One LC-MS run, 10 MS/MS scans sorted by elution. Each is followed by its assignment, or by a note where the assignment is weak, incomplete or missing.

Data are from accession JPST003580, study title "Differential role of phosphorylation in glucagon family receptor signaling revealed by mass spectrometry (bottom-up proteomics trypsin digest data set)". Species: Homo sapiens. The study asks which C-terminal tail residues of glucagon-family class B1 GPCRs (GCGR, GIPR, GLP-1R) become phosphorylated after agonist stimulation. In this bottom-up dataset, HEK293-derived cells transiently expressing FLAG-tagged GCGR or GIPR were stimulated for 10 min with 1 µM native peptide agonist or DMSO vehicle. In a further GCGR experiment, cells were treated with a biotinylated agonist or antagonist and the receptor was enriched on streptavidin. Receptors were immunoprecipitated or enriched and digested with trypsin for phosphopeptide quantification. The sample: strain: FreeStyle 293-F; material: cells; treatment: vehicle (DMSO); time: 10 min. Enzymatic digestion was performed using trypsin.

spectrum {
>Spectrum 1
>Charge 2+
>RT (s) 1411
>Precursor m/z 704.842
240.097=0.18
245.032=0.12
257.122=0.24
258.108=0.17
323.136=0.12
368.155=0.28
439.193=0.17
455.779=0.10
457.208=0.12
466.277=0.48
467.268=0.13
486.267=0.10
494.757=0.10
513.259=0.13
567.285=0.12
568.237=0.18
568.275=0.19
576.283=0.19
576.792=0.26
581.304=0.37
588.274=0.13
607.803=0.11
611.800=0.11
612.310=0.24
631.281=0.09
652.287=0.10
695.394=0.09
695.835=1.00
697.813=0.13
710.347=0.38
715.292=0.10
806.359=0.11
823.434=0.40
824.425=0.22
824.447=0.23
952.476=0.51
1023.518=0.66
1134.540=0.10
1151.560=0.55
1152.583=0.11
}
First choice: E[Carbamidomethyl]AQAELEDYRK, tentative, 45% / [Carbamidomethyl]-EAQAELEDYRK, doubtful, 35%
Protein's organism: Homo sapiens
Annotated peaks (top candidate): 240.097: b2-H2O+, 258.108: b2+, 368.155: b3-H2O+, 439.193: b4-H2O+, 457.208: b4+, 466.277: y3+, 567.285: y9-H2O++, 568.237: b5-H2O+, 576.283: y9++, 581.304: y4+, 611.800: y10++, 695.835: p-H2O++, 710.347: y5+, 823.434: y6+, 952.476: y7+, 1023.518: y8+, 1134.540: y9-NH3+, 1151.560: y9+

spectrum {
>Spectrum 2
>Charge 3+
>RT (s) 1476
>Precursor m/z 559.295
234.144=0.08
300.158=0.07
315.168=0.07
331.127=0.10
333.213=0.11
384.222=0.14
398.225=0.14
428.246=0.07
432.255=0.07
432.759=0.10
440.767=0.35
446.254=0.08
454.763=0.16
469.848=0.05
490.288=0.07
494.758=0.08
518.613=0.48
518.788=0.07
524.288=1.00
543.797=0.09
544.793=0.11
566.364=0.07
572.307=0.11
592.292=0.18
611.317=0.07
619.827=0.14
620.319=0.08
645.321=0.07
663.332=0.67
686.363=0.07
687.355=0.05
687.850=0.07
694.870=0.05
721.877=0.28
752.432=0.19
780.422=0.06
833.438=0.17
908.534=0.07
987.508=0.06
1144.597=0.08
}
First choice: KADIGVAM[Carbamidomethyl]GIAGSDVSK, doubtful, 30% / [Carbamidomethyl]-KADIGVAMGIAGSDVSK, doubtful, 5%
Annotated peaks (top candidate): 234.144: y2+, 300.158: int ADI, 315.168: b3+, 331.127: int AGSD, 333.213: y3+, 428.246: b4+, 592.292: y6+, 645.321: y7-H2O+, 663.332: y7+, 721.877: b15++, 833.438: y9+

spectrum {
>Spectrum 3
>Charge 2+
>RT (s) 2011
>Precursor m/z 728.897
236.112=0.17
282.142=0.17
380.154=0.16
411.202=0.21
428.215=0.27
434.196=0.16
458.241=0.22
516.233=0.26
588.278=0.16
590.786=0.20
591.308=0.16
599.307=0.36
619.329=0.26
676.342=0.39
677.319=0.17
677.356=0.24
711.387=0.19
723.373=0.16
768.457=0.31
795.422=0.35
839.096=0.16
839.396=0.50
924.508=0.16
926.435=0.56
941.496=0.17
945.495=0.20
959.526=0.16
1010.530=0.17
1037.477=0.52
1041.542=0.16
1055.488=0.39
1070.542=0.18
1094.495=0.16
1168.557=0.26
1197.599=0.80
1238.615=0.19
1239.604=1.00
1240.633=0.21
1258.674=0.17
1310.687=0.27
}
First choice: [Carbamidomethyl]-AAGFERPSPVQLK, doubtful, 25% / AAGFE[Carbamidomethyl]RPSPVQLK, doubtful, 10%
Annotated peaks (top candidate): 428.215: b8-H2O++, 590.786: b11-NH3++, 599.307: b11++, 768.457: y7+, 1197.599: b11+, 1310.687: b12+

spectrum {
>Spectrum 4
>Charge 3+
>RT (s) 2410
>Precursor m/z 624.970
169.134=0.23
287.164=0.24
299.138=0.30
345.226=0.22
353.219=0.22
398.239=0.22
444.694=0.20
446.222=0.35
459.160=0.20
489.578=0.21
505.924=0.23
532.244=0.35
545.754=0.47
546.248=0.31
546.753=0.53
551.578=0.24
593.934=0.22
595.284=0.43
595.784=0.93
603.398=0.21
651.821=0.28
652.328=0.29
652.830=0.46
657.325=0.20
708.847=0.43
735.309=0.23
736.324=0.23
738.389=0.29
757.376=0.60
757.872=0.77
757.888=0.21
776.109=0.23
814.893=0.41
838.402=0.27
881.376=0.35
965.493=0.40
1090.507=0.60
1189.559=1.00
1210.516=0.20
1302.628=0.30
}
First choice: IMDPNIVGSEH[Carbamidomethyl]YDVAR, doubtful, 25% / IMDPNIVGSE[Carbamidomethyl]HYDVAR, doubtful, 5% / IMDPNIVGSEHYD[Carbamidomethyl]VAR, doubtful, 5%
Annotated peaks (top candidate): 345.226: y3+, 545.754: y9++, 595.284: y10++, 651.821: y11++, 652.328: y11++ isotope, 652.830: y11++ 2nd isotope, 708.847: y12++, 757.376: y13++, 757.872: y13++ isotope, 814.893: y14++, 1090.507: y9+, 1189.559: y10+, 1302.628: y11+

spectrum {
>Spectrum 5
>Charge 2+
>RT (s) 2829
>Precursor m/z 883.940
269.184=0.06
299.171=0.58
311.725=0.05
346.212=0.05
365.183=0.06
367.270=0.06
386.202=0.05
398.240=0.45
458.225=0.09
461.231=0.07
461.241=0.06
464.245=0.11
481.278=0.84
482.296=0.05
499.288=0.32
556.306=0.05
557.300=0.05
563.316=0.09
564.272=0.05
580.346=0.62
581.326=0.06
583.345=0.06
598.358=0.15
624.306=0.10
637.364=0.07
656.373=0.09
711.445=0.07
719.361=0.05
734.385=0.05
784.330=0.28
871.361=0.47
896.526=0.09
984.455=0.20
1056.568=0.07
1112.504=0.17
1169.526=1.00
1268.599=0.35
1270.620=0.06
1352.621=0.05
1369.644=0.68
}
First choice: [Carbamidomethyl]-GALVTVGQLSC[Carbamidomethyl]YDQAK, leaning, 75%
Annotated peaks: 299.171: b3+, 346.212: y3+, 386.202: int TVGQ, 398.240: b4+, 461.231: y4+, 481.278: b5-H2O+, 499.288: b5+, 580.346: b6-H2O+, 598.358: b6+, 624.306: y5+, 637.364: b7-H2O+, 784.330: y6+, 871.361: y7+, 896.526: b9+, 984.455: y8+, 1112.504: y9+, 1169.526: y10+, 1268.599: y11+, 1352.621: y12-NH3+, 1369.644: y12+

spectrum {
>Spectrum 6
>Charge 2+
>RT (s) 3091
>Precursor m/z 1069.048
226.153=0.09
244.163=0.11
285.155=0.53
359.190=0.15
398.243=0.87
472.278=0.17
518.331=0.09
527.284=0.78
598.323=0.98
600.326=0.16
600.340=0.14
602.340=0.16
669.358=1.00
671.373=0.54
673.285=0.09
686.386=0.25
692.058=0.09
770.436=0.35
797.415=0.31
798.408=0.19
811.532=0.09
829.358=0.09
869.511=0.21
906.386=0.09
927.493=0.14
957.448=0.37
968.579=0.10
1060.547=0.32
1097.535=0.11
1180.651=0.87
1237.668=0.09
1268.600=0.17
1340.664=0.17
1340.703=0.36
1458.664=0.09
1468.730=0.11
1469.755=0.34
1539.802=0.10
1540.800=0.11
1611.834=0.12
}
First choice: [Carbamidomethyl]-VQIEAAQC[Carbamidomethyl]PDVVVAQIDPK, leaning, 75%
Annotated peaks: 226.153: y2-H2O+, 244.163: y2+, 285.155: b2+, 359.190: y3+, 398.243: b3+, 472.278: y4+, 527.284: b4+, 598.323: b5+, 600.340: y5+, 669.358: b6+, 671.373: y6+, 770.436: y7+, 797.415: b7+, 869.511: y8+, 957.448: b8+, 968.579: y9+, 1060.547: p-NH3++, 1180.651: y11+, 1268.600: b11+, 1340.703: y12+, 1468.730: y13+, 1539.802: y14+, 1540.800: y14+ isotope

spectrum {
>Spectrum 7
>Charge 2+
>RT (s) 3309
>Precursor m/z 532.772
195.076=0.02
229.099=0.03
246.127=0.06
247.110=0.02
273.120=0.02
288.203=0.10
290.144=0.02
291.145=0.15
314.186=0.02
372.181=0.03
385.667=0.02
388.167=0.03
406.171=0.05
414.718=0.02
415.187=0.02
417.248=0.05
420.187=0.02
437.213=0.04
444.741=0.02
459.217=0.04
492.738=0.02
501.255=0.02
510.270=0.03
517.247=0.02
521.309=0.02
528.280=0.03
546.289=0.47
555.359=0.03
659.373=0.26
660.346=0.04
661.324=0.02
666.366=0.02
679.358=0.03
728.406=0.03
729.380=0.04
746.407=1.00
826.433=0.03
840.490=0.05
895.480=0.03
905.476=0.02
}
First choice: none found

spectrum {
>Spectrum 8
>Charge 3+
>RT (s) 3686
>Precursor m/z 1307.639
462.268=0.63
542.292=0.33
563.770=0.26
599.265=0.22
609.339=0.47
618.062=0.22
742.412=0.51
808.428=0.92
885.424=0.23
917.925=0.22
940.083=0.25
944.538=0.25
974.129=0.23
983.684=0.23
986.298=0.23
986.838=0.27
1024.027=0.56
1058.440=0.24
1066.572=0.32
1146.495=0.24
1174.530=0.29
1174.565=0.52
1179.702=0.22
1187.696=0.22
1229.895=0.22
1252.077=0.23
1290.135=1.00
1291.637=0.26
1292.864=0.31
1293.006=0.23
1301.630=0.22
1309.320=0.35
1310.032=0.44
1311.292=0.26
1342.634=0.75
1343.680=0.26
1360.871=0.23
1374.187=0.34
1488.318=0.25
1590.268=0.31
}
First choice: QSVNISLSGC[Carbamidomethyl]QPAPEGYSPTLQWQQQ[Deamidated]QVAQFSTVR, doubtful, 15% / QSVNISLSGC[Carbamidomethyl]QPAPEGYSPTLQWQQ[Deamidated]QQVAQFSTVR, doubtful, 15% / QSVNISLSGC[Carbamidomethyl]QPAPEGYSPTLQWQ[Deamidated]QQQVAQFSTVR, doubtful, 10% / QSVNISLSGC[Carbamidomethyl]QPAPEGYSPTLQ[Deamidated]WQQQQVAQFSTVR, doubtful, 10%
Annotated peaks (top candidate): 462.268: y4+, 542.292: b5+, 609.339: y5+, 742.412: b7+, 808.428: y7+, 1174.565: b11+, 1290.135: y22++, 1301.630: p-H2O+++, 1342.634: b13+, 1374.187: y24++, 1590.268: y28++

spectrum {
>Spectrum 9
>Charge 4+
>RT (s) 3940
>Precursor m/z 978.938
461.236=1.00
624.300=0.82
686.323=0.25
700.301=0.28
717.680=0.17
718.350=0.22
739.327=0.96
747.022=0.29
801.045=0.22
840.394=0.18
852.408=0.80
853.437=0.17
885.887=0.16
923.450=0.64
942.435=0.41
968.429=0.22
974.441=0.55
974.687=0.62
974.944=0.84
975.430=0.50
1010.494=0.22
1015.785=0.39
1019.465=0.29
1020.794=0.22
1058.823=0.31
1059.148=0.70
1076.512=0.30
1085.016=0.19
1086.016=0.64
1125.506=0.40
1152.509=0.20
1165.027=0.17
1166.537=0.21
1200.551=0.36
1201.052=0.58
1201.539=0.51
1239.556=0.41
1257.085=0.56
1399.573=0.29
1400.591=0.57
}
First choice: DDKPVNC[Carbamidomethyl]HQYDGLVELATIC[Carbamidomethyl]ALC[Carbamidomethyl]NDSALDYNEAK as its M+1 isotope, leaning, 80%
Annotated peaks: 461.236: y4+, 624.300: y5+, 700.301: y12++, 739.327: y6+, 852.408: y7+, 885.887: b15++, 923.450: y8+, 942.435: b16++, 974.441: p-NH3++++, 974.687: p-NH3++++ isotope, 974.944: p-NH3++++ 2nd isotope, 1010.494: y9+, 1019.465: b18-H2O++, 1020.794: b27+++, 1076.512: b19-NH3++, 1085.016: b19++, 1125.506: y10+, 1165.027: b20++, 1200.551: b21++, 1201.052: b21++ isotope, 1239.556: y11+, 1257.085: b22++, 1399.573: y12+

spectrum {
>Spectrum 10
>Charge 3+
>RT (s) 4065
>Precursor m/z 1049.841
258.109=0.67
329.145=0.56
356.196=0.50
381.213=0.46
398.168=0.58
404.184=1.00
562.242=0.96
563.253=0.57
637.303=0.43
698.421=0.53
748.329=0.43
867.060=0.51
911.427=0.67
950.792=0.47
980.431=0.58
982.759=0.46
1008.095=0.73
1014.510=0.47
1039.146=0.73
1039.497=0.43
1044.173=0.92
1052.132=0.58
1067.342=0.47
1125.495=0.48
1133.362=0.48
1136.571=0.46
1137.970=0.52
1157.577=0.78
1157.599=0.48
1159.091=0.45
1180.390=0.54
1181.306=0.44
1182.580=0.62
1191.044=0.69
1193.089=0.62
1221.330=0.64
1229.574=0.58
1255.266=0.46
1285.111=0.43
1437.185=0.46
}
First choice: unassigned